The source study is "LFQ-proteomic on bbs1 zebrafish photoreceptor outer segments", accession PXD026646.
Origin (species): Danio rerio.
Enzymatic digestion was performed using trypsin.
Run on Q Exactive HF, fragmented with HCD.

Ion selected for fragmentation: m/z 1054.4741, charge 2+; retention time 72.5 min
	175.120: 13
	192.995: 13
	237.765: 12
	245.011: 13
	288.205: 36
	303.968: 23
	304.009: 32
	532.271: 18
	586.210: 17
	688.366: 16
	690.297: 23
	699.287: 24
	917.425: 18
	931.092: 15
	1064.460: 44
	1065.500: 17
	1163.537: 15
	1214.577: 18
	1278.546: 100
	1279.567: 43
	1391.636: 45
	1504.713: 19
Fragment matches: 175.12 is y1+ +R | 288.21 is y2+ +L | 532.27 is y4+ +ED | 688.37 is y6+ +GV | 917.43 is y8+ +ND | 1064.46 is y9+ +M[Oxidation] | 1163.54 is y10+ +V | 1278.55 is y11+ +D | 1391.64 is y12+ +I | 1504.71 is y13+ +L | 586.21 is b6-H2O+ | 699.29 is b7-H2O+
Assignment: NDSEASLIDVM[Oxidation]NDGVEDLR [firm]
Calculated monoisotopic mass: 2106.9375 Da; Error: -1.8 ppm; Matched intensity: 64%; Protein: Glutathione S-transferase (gstp1.2, Q9DDU5); Species: Danio rerio; Observed mass: 2106.934 Da; Order taken from the database: N1-S6, N12-D13, G14-V15, E16-D17